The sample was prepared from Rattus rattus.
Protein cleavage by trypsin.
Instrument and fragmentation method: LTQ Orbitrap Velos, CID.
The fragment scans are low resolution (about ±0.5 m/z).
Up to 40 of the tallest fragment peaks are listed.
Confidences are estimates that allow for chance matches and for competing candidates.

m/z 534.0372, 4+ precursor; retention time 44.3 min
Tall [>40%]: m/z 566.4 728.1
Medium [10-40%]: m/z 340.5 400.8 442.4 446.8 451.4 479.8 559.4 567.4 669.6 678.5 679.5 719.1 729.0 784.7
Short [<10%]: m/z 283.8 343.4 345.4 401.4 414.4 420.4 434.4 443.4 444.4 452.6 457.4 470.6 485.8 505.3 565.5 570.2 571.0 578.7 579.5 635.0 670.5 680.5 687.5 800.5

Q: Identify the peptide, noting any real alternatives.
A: (itraq8)-SLSREDM(ox)ESVLDK(itraq8) (prob. 0.99)

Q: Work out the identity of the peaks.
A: 283.8 y2++ | 340.5 y3++ | 434.4 y1-NH3+ | 451.4 y1+ | 505.3 b2+ | 566.4 y2+ | 567.4 y2+ isotope | 635.0 b8++ | 669.6 b9-H2O++ | 678.5 b9++ | 679.5 y3+ | 680.5 y3+ isotope | 719.1 b10-H2O++ | 728.1 b10++ | 784.7 b11++

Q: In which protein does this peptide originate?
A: Signal recognition particle receptor subunit alpha (Srpra, Q3KRC3, Rattus norvegicus), residues 330 to 342.